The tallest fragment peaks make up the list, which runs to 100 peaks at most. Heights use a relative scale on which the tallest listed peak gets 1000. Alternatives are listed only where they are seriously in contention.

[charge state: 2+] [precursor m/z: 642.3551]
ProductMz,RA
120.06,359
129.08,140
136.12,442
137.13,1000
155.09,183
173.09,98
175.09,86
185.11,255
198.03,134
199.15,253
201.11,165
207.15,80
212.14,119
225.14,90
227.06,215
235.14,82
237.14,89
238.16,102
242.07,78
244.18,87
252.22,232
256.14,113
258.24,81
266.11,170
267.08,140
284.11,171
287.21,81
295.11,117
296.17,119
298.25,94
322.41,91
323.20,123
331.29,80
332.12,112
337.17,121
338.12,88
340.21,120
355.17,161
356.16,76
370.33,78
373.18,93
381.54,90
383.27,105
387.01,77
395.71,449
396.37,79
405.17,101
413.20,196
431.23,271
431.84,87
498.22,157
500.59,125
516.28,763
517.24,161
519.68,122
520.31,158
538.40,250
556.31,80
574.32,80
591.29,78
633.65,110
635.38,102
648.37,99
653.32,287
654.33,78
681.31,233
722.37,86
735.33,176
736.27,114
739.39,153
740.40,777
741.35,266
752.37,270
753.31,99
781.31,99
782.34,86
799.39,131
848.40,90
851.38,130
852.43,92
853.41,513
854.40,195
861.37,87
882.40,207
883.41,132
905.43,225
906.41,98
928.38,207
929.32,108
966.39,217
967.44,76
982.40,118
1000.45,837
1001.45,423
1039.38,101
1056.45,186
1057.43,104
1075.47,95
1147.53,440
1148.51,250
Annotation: 185.11 is y1 +R(+10), 516.28 is y4 +PAY, 653.32 is y5 +H, 740.40 is y6 +S, 853.41 is y7 +L, 1000.45 is y8 +F, 1147.53 is y9 +F, 574.32 is y9^2+, 284.11 is b2 +K(+8)F, 431.23 is b3 +F, 331.29 is y2-17, 498.22 is y4-18, 722.37 is y6-18, 266.11 is b2-18, 413.20 is b3-18, 848.40 is b7-17, 256.14 is a2, 120.06 is immonium F, 136.12 is immonium Y, 517.24 is y4 isotope, 654.33 is y5 isotope, 741.35 is y6 isotope, 854.40 is y7 isotope, 1001.45 is y8 isotope, 1148.51 is y9 isotope
Call: K(+8)FFLSHPAYR(+10) (0.99)
Monoisotopic mass: 1282.6941 Da | Error: +1.2 ppm | Share of listed intensity explained: 41% | Cleavages seen: 7 of 9 | Measured neutral mass: 1282.696 Da

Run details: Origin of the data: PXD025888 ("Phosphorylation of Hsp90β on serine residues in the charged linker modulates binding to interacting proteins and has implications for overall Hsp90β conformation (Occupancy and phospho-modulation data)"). Taxon: Homo sapiens. The peptides were measured on Orbitrap Fusion. The fragment scans are low resolution (about ±0.5 m/z).